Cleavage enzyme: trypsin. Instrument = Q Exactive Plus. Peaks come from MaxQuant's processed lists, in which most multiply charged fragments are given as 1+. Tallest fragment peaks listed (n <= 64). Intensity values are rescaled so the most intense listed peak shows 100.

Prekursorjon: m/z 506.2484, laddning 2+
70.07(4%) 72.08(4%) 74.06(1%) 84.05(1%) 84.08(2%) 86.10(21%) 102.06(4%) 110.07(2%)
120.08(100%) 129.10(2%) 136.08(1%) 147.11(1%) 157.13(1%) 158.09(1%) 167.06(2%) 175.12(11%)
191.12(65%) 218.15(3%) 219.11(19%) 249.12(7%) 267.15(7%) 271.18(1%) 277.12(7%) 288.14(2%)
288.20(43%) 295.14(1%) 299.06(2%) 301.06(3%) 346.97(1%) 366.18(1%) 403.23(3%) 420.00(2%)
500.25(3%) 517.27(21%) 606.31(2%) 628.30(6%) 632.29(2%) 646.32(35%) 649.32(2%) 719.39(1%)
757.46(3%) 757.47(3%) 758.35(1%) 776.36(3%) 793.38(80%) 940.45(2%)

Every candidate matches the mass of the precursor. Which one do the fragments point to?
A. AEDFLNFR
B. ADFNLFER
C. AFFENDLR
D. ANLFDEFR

Option C: AFFENDLR.

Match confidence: 99%
Assignments:
F immonium	120.08
y6	793.38
a2	191.12
y2	288.20
y5	646.32
L/I immonium	86.10
y4	517.27
b2	219.11
y1	175.12
int. FF-CO	267.15
int. FE-CO	249.12
int. FE	277.12
y5-H2O	628.30
E immonium	102.06
y3	403.23
y6-NH3	776.36
y4-NH3	500.25
y7	940.45
y2-NH3	271.18
E-H2O immonium	84.05
int. FF	295.14
y1-NH3	158.09
b3	366.18